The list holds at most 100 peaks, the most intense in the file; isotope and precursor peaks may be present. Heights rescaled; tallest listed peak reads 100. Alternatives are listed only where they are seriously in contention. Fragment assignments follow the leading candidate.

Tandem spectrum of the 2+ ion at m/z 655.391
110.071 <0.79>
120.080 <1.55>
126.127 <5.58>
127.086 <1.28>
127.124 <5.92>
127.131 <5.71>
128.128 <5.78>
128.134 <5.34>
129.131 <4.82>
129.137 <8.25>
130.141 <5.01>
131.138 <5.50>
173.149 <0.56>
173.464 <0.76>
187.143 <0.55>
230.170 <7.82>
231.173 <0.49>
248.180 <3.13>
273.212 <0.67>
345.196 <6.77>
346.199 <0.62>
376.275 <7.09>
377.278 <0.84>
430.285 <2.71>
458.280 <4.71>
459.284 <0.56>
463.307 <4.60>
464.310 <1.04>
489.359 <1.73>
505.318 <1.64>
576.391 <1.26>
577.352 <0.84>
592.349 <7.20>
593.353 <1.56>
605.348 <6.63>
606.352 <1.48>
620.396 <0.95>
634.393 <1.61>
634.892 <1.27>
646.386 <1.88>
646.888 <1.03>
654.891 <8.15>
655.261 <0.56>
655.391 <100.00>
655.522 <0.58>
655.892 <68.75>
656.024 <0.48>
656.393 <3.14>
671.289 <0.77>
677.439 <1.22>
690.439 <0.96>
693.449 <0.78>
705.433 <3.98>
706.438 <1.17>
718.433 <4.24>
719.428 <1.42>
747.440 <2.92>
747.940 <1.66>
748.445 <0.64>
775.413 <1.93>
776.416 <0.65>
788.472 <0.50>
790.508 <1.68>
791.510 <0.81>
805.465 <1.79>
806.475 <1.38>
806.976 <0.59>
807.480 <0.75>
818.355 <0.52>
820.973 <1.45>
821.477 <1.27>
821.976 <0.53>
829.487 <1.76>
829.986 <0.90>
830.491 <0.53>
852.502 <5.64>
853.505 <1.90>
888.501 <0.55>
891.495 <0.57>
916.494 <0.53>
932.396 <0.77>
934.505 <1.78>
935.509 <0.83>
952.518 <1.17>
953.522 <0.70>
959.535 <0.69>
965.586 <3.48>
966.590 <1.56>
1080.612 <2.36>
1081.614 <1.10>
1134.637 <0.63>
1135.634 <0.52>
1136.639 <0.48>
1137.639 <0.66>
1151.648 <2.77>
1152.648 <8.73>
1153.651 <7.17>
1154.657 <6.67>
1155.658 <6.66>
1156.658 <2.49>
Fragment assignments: 376.275 y1 +K[+229.1629]; 505.318 y2 +E; 592.349 y3 +S; 705.433 y4 +I; 852.502 y5 +F; 965.586 y6 +I; 345.196 b1 +[+229.1629]-D; 458.280 b2 +I; 605.348 b3 +F; 718.433 b4 +I; 805.465 b5 +S; 934.505 b6 +E; 916.494 b6-H2O; 430.285 a2; 577.352 a3; 690.439 a4; 646.386 precursor-H2O(2+); 655.391 precursor(2+); 120.080 immonium F; 230.170 whole tag; 126.127 reporter; 127.124 reporter; 127.131 reporter; 128.128 reporter; 128.134 reporter; 129.131 reporter; 129.137 reporter; 130.141 reporter; 131.138 reporter; 231.173 whole tag 13C; 346.199 b1 13C; 377.278 y1 13C; 459.284 b2 13C; 593.353 y3 13C; 606.352 b3 13C; 646.888 precursor-H2O(2+) 13C; 655.892 precursor(2+) 13C; 656.393 precursor(2+) 13C2; 706.438 y4 13C; 806.475 b5 13C; 807.480 b5 13C2; 853.505 y5 13C; 935.509 b6 13C; 966.590 y6 13C
Call: [+229.1629]-DIFISEK[+229.1629]
Estimated confidence: 99%
Chemical formula: C55[13C]8H102N10[15N]2O17; Monoisotopic mass: 1308.7695 Da; From protein: UDP-glucose-glycoprotein glucosyltransferase-like protein (CTHT_0048990, G0SB58); Position in protein: 570-576; Residues the ladder does not order: none
Probably mixed in: [+229.1629]-NTTTQIAITADDLK[+229.1629] (3+), giving 489.359 y2; 775.413 b5; 888.501 b6; 891.495 y6; 959.535 b7

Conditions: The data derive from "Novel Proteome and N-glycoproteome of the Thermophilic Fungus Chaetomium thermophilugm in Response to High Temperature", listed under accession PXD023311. The biological source of the sample is Thermochaetoides thermophila. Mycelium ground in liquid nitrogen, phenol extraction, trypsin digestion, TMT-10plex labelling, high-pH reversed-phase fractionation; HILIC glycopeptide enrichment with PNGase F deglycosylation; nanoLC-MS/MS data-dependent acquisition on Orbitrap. Digestion was done with trypsin. Recorded with HCD fragmentation (instrument: Q Exactive Plus).